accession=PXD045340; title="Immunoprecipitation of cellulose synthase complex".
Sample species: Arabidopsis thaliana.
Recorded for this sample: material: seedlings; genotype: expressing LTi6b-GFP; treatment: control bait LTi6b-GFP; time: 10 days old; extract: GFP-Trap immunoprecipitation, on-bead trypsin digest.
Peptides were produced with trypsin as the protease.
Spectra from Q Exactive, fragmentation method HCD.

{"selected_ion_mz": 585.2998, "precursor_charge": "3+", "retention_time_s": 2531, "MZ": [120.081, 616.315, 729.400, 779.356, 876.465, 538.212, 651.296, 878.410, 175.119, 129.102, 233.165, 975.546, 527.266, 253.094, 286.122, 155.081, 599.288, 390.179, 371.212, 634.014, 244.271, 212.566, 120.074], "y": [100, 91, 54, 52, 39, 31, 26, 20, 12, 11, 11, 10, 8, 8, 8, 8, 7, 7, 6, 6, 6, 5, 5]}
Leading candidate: DHPGMIQVFLGNNGVR
Match confidence: 0.99
Not ruled out: none in contention
Molecular formula: C76H120N24O22S
Calculated monoisotopic mass: 1752.8730 Da
Mass error: +2.6 ppm
Intensity explained: 90%
Backbone bonds with an ion: 8 of 15
Identified fragments: 120.081: immonium F; 155.081: internal PG; 175.119: y1; 253.094: b2; 286.122: internal PGM; 390.179: b7^2; 527.266: internal PGMIQ; 538.212: b5; 599.288: y6-17; 616.315: y6; 651.296: b6; 729.400: y7; 779.356: b7; 876.465: y8; 878.410: b8; 975.546: y9